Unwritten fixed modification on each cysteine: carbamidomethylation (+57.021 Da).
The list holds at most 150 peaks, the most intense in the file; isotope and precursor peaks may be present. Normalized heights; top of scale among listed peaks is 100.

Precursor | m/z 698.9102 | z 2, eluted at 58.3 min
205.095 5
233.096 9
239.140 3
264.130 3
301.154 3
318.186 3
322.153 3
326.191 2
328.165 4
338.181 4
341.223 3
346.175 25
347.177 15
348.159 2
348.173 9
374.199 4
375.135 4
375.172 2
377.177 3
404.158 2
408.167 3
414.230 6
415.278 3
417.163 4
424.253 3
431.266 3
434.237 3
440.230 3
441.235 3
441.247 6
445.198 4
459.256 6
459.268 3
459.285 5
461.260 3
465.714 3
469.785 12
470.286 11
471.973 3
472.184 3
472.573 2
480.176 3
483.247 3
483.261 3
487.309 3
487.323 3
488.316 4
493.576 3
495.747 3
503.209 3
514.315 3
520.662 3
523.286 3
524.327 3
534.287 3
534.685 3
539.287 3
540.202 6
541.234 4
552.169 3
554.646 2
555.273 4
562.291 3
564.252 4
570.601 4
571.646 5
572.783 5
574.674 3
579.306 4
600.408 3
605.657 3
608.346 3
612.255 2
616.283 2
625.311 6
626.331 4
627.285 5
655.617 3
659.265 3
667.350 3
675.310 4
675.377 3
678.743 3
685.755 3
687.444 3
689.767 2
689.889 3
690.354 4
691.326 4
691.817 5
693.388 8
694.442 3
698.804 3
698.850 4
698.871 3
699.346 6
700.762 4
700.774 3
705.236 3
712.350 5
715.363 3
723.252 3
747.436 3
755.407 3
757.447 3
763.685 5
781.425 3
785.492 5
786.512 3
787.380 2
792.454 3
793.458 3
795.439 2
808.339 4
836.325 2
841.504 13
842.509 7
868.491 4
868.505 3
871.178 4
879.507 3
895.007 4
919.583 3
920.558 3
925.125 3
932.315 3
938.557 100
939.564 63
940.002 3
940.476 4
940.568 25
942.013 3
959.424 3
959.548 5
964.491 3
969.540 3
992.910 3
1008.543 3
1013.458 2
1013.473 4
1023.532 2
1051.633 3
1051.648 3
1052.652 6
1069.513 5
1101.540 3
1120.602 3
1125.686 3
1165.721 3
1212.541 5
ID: TMLIPGPSLQIVK
Match confidence: 99%
Modified residues: none | Matched intensity: 39% | Observed mass: 1395.806 Da | Stretches of unproven order: T1-M2, G6-P7, Q10-K13
Peaks accounted for: 487.323 (y4) | 600.408 (y5) | 687.444 (y6) | 841.504 (y8) | 938.557 (y9) | 469.785 (y9++) | 1051.648 (y10) | 233.096 (b2) | 346.175 (b3) | 459.268 (b4) | 920.558 (y9-H2O) | 328.165 (b3-H2O) | 441.247 (b4-H2O) | 318.186 (a3) | 431.266 (a4) | 470.286 (y9++ M+1) | 842.509 (y8 M+1) | 939.564 (y9 M+1) | 940.568 (y9 M+2)

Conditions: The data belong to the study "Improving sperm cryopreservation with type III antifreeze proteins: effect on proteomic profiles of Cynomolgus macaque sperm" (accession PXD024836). Experimental condition: organism: Macaca fascicularis; material: sperm. The peptides result from digestion with trypsin. MS instrument: timsTOF Pro.